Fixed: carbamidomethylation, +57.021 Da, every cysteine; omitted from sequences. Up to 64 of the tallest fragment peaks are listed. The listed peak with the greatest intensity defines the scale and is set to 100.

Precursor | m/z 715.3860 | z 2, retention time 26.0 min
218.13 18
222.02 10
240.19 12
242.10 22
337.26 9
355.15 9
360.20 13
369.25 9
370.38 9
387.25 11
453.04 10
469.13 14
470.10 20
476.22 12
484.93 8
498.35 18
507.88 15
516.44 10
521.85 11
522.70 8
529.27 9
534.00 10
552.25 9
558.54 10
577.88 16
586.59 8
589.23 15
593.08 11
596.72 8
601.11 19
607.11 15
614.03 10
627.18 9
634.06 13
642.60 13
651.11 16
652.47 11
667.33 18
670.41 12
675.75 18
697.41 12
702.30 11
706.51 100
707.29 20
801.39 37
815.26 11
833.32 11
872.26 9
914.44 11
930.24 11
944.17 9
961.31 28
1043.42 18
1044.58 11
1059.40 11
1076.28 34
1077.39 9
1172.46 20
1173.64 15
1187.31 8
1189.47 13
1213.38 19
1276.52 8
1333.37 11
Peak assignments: 360.20 [y3 +GKR] | 589.23 [y5 +ND] | 702.30 [y6 +L] | 801.39 [y7 +V] | 914.44 [y8 +I] | 1043.42 [y9 +E] | 1172.46 [y10 +E] | 586.59 [y10++] | 387.25 [b3 +EKE] | 706.51 [prec-H2O++] | 1044.58 [y9 isotope] | 1173.64 [y10 isotope]
ID: EKEEIVLNDGKR (0.99)
Calculated monoisotopic mass: 1428.7573 Da
Matched intensity: 29%
Cleavages seen: 7 of 11
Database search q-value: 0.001
Species: Filifactor alocis
Observed mass: 1428.757 Da

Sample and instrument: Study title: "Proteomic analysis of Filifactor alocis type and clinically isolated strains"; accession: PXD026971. The origin of the sample is Filifactor alocis. Enzymatic digestion was performed using trypsin. MS instrument: Orbitrap Fusion | fragmentation: HCD. MS2 resolution: low (0.5 m/z tolerance).